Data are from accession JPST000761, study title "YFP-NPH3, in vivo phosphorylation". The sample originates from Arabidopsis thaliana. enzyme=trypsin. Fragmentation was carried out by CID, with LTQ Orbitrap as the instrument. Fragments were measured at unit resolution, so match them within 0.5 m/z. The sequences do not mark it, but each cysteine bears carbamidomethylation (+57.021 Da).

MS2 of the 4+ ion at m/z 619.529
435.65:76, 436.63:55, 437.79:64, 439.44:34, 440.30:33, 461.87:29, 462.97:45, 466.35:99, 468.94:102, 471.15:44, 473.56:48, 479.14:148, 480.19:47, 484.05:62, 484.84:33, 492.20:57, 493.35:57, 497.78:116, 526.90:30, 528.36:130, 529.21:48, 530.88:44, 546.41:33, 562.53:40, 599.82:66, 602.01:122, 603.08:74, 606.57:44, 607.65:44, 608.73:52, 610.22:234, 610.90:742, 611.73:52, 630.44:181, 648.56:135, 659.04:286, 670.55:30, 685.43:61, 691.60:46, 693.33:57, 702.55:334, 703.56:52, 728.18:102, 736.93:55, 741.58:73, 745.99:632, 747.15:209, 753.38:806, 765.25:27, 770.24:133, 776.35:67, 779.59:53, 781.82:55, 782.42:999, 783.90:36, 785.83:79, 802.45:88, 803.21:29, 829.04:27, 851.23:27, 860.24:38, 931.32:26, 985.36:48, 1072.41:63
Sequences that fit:
1. MSGQESHDISSGGEQAGVDHPPPR (99%)
PTMs: none
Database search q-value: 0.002
Residues whose order the peaks leave open: G3-E5, S6-D8, E14-H20, P21-R24
Peak annotations: 466.35 [y4], 468.94 [y14+++], 497.78 [y15+++], 602.01 [y11++], 630.44 [y12++], 648.56 [y19+++], 659.04 [y13++], 702.55 [y14++], 745.99 [y15++], 753.38 [y22+++], 782.42 [y23+++], 802.45 [y16++], 985.36 [b9], 1072.41 [b10]